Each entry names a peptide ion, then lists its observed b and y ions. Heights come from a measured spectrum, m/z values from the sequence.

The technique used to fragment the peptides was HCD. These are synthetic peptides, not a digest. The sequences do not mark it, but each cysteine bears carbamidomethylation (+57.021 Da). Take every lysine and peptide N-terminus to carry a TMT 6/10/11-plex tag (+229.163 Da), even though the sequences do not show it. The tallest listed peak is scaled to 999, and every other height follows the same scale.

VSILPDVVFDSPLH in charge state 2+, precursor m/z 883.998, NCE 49
<peaks>
156.077	999 y(1)
269.161	100 y(2)
329.239	300 b(1)
366.214	60 y(3)
416.271	679 b(2)
453.246	30 y(4)
529.355	480 b(3)
642.439	410 b(4)
854.518	310 b(6)
953.587	60 b(7)
1052.655	10 b(8)
</peaks>

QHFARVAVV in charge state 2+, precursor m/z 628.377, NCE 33
<peaks>
118.086	30 y(1)
217.155	90 y(2)
358.229	549 b(1)
435.251	420 b(5)++
449.767	70 y(8)++
484.785	110 b(6)++
495.288	190 b(2)
520.304	849 b(7)++
543.361	60 y(5)
569.838	999 b(8)++
614.398	150 y(6)
642.356	90 b(3)
713.393	70 b(4)
761.467	230 y(7)
898.526	549 y(8)
</peaks>

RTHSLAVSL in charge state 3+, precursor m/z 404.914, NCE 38
<peaks>
110.071	40 H immonium
132.102	340 y(1)
219.134	260 y(2)
312.693	50 b(3)++
356.209	390 b(4)++
386.271	20 b(1)
412.751	779 b(5)++
448.269	999 b(6)++
497.803	100 b(7)++
541.319	20 b(8)++
624.378	10 b(3)
711.410	30 b(4)
824.494	30 b(5)
895.531	60 b(6)
</peaks>

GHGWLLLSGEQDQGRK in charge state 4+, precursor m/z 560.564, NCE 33
<peaks>
212.629	30 b(2)++
241.140	20 b(3)++
334.179	609 b(4)++
359.232	190 y(4)++
376.276	90 y(1)
390.721	669 b(5)++
416.746	10 y(5)++
424.251	50 b(2)
447.263	200 b(6)++
449.579	10 y(10)+++
480.775	80 y(6)++
481.272	200 b(3)
503.805	20 b(7)++
545.296	50 y(7)++
547.321	40 b(8)++
573.807	340 y(8)++
617.323	999 y(9)++
667.351	190 b(4)
673.865	779 y(10)++
717.457	10 y(4)
730.407	609 y(11)++
780.435	120 b(5)
786.949	90 y(12)++
893.519	40 b(6)
</peaks>

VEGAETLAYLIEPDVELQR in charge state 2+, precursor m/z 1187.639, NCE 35
<peaks>
175.119	240 y(1)
303.178	50 y(2)
329.239	410 b(1)
416.262	260 y(3)
458.281	450 b(2)
515.303	180 b(3)
545.304	80 y(4)
586.340	280 b(4)
644.373	969 y(5)
715.382	440 b(5)
759.400	40 y(6)
816.430	480 b(6)
856.452	999 y(7)
929.514	460 b(7)
985.495	290 y(8)
1000.551	769 b(8)
1098.579	280 y(9)
1163.615	539 b(9)
1211.663	340 y(10)
1276.699	440 b(10)
1374.726	370 y(11)
1389.783	220 b(11)
1445.763	420 y(12)
1518.825	310 b(12)
1558.848	200 y(13)
1615.878	20 b(13)
1659.895	230 y(14)
1730.905	70 b(14)
1788.938	120 y(15)
1859.975	50 y(16)
1916.996	210 y(17)
1959.016	10 b(16)
</peaks>